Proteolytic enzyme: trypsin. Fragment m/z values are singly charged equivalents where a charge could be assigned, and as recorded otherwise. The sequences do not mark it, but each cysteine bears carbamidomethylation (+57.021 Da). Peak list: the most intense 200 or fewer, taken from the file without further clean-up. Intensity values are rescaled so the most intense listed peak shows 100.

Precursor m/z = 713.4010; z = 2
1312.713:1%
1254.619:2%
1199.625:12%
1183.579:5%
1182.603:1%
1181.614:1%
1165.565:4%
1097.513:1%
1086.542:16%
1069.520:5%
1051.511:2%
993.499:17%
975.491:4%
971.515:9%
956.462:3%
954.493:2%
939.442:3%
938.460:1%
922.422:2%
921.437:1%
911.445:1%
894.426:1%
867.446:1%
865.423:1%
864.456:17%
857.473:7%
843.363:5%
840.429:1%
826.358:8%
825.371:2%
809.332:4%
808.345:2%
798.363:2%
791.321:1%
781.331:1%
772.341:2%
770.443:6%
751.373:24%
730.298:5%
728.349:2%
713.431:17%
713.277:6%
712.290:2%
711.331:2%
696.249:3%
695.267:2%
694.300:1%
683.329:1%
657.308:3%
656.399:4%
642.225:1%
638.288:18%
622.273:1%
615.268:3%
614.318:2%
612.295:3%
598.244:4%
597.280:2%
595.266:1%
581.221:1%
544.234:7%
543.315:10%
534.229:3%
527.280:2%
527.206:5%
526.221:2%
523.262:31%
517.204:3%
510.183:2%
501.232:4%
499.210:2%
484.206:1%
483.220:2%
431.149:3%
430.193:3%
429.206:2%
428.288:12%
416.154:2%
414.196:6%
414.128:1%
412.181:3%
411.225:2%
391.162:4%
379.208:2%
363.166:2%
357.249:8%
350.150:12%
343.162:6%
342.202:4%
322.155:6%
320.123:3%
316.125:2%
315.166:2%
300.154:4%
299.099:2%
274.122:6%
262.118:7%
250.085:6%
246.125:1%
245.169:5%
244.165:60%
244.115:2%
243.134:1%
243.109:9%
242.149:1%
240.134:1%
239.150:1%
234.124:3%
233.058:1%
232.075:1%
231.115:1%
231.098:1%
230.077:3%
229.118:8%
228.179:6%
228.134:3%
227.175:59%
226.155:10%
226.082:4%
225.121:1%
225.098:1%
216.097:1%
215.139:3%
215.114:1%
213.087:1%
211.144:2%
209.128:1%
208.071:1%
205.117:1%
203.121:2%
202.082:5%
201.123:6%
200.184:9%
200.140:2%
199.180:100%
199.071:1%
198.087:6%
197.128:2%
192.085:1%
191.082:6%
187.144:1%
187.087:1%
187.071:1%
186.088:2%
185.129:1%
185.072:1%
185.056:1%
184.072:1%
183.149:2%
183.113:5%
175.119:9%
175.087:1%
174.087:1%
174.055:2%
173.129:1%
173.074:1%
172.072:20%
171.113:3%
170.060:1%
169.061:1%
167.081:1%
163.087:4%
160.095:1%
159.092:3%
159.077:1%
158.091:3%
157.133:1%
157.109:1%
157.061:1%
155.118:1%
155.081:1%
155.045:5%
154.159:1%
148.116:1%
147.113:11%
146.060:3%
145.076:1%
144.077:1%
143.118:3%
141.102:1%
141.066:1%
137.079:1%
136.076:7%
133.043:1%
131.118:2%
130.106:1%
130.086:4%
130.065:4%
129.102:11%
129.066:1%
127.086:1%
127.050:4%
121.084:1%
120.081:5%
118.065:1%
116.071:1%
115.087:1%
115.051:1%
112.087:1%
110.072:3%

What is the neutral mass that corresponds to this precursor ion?
1424.787 Da, the result of (m/z minus 1.00728) times 2.

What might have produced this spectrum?
ILLDNSNIDALPK [99%]

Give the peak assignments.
[(199.18, "a2"), (244.17, "y2"), (227.18, "b2"), (1086.54, "y10"), (1199.63, "y11"), (428.29, "y4"), (129.10, "y1-H2O"), (147.11, "y1"), (543.32, "y5"), (226.16, "y2-H2O"), (200.18, "a2 M+1"), (971.52, "y9"), (357.25, "y3"), (229.12, "int LD"), (857.47, "y8"), (201.12, "int LD-CO"), (228.18, "b2 M+1"), (343.16, "int LDN"), (414.20, "int NIDA"), (770.44, "y7"), (202.08, "int NS"), (245.17, "y2 M+1"), (1069.52, "y10-NH3"), (656.40, "y6"), (342.20, "int LLD"), (130.09, "y1-NH3"), (300.15, "int IDA"), (230.08, "int DN"), (228.13, "int NI"), (430.19, "int LDNS"), (431.15, "int DNSN"), (954.49, "y9-NH3"), (315.17, "int SNI"), (429.21, "int NSNI"), (316.13, "int NSN"), (183.15, "int LP-CO"), (211.14, "int LP"), (200.14, "int NI-CO"), (1182.60, "y11-NH3"), (157.13, "int AL-CO"), (1312.71, "y12"), (187.07, "int DA"), (185.13, "int AL"), (174.09, "int NS-CO"), (130.11, "y1-H2O M+1"), (184.07, "int NS-H2O"), (159.08, "int DA-CO"), (148.12, "y1 M+1"), (1181.61, "y11-H2O")]

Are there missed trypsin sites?
Count: 0.